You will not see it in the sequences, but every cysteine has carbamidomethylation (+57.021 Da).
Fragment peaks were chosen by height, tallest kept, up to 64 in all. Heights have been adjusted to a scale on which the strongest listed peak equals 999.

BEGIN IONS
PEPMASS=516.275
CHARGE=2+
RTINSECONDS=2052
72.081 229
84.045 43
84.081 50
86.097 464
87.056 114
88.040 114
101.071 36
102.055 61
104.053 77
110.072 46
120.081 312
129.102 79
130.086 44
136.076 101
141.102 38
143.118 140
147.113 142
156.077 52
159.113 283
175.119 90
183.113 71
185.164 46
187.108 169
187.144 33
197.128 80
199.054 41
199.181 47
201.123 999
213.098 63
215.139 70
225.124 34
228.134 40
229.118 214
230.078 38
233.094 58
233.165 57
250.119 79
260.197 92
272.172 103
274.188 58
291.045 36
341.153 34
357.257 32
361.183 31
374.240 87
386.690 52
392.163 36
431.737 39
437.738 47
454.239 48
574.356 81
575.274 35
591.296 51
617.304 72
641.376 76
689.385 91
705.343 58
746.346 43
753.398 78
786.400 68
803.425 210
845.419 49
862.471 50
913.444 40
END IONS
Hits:
1. DLNDSINLK (90%)
PTMs: none; Explained intensity: 46%; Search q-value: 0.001; Protein: AAA+ ATPase domain-containing protein (PSYICH_LOCUS7359, A0A9P0CQK3); Neutral mass: 1030.535 Da; Residues the ladder does not order: D1-L2, S5-I6
Fragment ions: imm K-NH3 84.081, imm L/I 86.097, imm N 87.056, a(1) 88.040, y(1)-H2O 129.102, y(1)-NH3 130.086, y(1) 147.113, a(2) 201.123, int. LN 228.134, b(2) 229.118, int. ND 230.078, y(2) 260.197, y(3) 374.240, y(5) 574.356, y(6) 689.385, y(7)-NH3 786.400, y(7) 803.425

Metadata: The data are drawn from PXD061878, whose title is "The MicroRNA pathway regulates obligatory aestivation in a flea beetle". The analysed material came from Psylliodes chrysocephalus. The sample: material: whole body, adult females (pool of 4). The digesting enzyme was trypsin. Fragmentation was carried out by HCD, with Q Exactive as the instrument.